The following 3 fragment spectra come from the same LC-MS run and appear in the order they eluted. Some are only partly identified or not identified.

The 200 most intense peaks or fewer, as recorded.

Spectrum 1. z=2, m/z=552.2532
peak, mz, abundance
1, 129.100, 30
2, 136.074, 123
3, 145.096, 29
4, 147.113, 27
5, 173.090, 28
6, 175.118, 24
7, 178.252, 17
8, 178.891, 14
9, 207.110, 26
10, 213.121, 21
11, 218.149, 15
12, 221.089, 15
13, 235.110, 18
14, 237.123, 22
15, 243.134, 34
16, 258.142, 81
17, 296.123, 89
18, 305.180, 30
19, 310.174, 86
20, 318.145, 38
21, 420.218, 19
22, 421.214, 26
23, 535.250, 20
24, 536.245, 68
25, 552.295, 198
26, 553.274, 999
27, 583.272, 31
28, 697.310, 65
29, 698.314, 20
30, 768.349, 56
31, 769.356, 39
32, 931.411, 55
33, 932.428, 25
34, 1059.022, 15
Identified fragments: 136.074 Imm-Y, 697.310 y6, 768.349 y7, 931.411 y8, 769.356 y7 isotope, 318.145 b3-H2O, 583.272 y5, 129.100 y1-H2O, 305.180 y3, 145.096 a2, 173.090 b2, 147.113 y1, 698.314 y6 isotope, 218.149 y2
What it could be: {"ATYANYN[+0.9840]SAK": 0.90, "ATYAN[+0.9840]YNSAK": 0.05}
Positional isomers that this scan does not fully resolve.
Elemental formula: C48H70N12O18
Monoisotopic mass: 1102.4931 Da
Mass error: -1.1 ppm

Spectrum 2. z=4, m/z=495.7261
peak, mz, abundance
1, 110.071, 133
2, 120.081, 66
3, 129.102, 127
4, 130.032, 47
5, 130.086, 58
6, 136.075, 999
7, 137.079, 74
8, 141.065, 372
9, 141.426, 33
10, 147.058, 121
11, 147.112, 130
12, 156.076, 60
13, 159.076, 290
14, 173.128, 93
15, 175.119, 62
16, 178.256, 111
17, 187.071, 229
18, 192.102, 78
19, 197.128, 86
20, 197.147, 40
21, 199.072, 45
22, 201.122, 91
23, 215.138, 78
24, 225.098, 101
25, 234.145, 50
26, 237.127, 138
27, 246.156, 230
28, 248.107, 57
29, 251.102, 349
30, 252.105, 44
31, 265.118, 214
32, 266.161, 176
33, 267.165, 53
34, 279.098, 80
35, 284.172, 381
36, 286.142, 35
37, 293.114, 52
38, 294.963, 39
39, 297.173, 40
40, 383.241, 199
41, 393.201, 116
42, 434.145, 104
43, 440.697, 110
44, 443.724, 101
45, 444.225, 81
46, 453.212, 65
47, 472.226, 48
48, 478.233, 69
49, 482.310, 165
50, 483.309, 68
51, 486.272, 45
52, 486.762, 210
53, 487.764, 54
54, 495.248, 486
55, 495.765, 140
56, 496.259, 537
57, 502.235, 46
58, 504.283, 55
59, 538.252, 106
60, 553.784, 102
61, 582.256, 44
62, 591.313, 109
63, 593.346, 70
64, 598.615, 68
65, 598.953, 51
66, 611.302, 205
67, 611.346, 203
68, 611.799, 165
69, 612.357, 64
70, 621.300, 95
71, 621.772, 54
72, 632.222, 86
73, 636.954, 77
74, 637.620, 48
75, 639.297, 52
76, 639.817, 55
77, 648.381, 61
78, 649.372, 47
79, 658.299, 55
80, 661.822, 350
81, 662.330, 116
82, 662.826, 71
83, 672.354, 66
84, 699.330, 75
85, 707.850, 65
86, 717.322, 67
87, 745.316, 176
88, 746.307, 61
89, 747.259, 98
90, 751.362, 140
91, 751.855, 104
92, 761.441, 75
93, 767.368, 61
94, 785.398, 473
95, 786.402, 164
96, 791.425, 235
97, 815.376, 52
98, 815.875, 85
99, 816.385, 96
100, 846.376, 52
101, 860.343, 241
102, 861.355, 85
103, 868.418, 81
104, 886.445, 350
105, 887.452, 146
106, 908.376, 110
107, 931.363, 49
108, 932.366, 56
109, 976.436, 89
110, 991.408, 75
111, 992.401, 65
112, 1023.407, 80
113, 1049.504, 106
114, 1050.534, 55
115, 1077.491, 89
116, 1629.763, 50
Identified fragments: 136.075 Imm-Y, 785.398 y6, 284.172 y2, 886.445 y7, 251.102 internal-DY-CO, 159.076 a2, 187.071 b2, 265.118 internal-YT, 611.346 y5, 383.241 y3, 266.161 y2-H2O, 482.310 y4, 786.402 y6 isotope, 887.452 y7 isotope, 751.362 y12 2+, 110.071 Imm-H, 147.112 y1, 129.102 y1-H2O, 393.201 y6 2+, 908.376 b15-H2O 2+, 1049.504 y8, 225.098 internal-SH, 443.724 y7 2+, 815.875 y13 2+, 868.418 y7-H2O, 444.225 y7 2+ isotope, 279.098 internal-DY, 636.954 y15 3+, 699.330 y11-NH3 2+, 137.079 Imm-Y isotope, 593.346 y5-H2O, 598.615 y14 3+, 453.212 internal-SHN[+0.9840]L, 707.850 y11 2+, 130.086 y1-NH3, 932.366 b8 isotope, 267.165 y2-H2O isotope, 293.114 internal-YE, 598.953 y14 3+ isotope, 931.363 b8, 472.226 y11 3+, 502.235 internal-C[+71.0371]EVV, 252.105 internal-DY-CO isotope, 297.173 y5-H2O 2+
What it could be: {"ADYESHN[+0.9840]LYTC[+71.0371]EVVHK": 0.85}

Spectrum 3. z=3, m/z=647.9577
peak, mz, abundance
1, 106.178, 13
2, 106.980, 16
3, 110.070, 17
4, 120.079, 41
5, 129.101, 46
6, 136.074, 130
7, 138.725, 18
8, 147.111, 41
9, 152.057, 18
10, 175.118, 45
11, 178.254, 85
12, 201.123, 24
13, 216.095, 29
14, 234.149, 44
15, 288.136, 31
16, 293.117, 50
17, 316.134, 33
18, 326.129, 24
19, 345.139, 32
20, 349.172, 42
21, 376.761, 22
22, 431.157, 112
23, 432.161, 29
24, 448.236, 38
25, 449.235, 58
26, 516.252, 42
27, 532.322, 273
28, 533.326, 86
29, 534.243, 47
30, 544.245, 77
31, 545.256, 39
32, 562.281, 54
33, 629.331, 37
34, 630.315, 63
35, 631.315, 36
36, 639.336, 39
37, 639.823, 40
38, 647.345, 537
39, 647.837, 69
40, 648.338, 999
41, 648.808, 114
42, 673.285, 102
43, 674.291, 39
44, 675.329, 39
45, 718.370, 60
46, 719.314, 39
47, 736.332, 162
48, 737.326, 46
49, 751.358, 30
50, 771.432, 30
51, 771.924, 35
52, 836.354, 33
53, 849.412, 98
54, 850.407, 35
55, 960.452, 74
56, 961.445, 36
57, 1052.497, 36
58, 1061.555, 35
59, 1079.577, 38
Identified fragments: 736.332 y6, 136.074 Imm-Y, 431.157 b3, 673.285 b5, 849.412 y7, 544.245 b4, 960.452 y8-NH3, 562.281 y5, 129.101 y1-H2O, 234.149 y2, 516.252 a4, 349.172 y3, 147.111 y1, 545.256 y5-NH3, 674.291 b5 isotope, 719.314 y6-NH3, 448.236 y4, 836.354 b6, 316.134 b2, 288.136 a2, 432.161 b3 isotope
What it could be: {"[+42.0106]-VC[+71.0371]DIEYEQLC[+71.0371]NVDSK": 0.40}

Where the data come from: Recorded for this sample: organism: Saccharomyces cerevisiae. The peptides result from digestion with trypsin. How were the ions fragmented? By HCD.